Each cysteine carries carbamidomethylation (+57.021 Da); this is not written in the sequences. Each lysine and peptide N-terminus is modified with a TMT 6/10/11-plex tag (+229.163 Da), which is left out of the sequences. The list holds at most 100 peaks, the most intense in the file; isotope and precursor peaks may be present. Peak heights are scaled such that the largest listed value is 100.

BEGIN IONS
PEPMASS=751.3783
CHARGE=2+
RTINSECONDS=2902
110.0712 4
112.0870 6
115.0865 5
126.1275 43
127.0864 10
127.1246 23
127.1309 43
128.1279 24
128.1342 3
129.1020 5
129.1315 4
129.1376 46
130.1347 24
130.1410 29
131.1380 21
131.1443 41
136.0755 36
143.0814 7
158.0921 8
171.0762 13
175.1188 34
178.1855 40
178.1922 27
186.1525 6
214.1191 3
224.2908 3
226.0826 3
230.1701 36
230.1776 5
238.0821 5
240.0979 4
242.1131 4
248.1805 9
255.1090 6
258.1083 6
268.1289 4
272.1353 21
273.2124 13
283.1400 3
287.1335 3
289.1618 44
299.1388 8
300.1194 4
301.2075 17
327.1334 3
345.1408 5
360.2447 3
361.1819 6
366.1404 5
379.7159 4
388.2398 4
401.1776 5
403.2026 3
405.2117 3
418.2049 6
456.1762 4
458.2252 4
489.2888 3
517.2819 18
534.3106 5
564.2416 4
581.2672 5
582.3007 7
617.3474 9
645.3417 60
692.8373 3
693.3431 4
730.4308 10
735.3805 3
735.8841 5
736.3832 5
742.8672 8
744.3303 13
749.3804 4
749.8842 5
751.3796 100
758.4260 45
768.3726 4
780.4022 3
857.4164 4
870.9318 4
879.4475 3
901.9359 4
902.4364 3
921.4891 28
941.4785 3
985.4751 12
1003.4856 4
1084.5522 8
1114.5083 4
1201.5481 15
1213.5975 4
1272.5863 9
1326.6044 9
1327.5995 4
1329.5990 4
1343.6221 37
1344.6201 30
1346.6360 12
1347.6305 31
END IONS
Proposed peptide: ASEQIYYENR
ID confidence: 99%
Matched intensity: 70%
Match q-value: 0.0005
Taxon: Homo sapiens
Fragment annotation:
- 112.0870: Imm-R-NH3
- 126.1275: tag reporter
- 127.1246: tag reporter
- 127.1309: tag reporter
- 128.1279: tag reporter
- 128.1342: tag reporter
- 129.1315: tag reporter
- 129.1376: tag reporter
- 130.1347: tag reporter
- 130.1410: tag reporter
- 131.1380: tag reporter
- 131.1443: tag reporter
- 136.0755: Imm-Y
- 158.0921: y1-NH3
- 175.1188: y1
- 230.1701: cleaved tag
- 240.0979: internal-EQ-H2O
- 258.1083: internal-EQ
- 272.1353: y2-NH3
- 273.2124: a1
- 289.1618: y2
- 299.1388: internal-YY-CO
- 301.2075: b1
- 327.1334: internal-YY
- 345.1408: internal-SEQ
- 360.2447: a2
- 388.2398: b2
- 401.1776: y3-NH3
- 405.2117: internal-QIY
- 418.2049: y3
- 456.1762: internal-YYE
- 458.2252: internal-SEQI
- 489.2888: a3
- 517.2819: b3
- 564.2416: y4-NH3
- 581.2672: y4
- 617.3474: a4
- 645.3417: b4
- 730.4308: a5
- 742.8672: parent-NH3++
- 744.3303: y5
- 751.3796: parent++
- 758.4260: b5
- 857.4164: y6
- 921.4891: b6
- 985.4751: y7
- 1084.5522: b7
- 1114.5083: y8
- 1201.5481: y9
- 1213.5975: b8

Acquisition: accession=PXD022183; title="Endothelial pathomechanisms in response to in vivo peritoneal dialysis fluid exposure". Species: Homo sapiens. Digestion of the proteins employed trypsin. For these measurements the instrument was Q Exactive and fragmentation was done by HCD.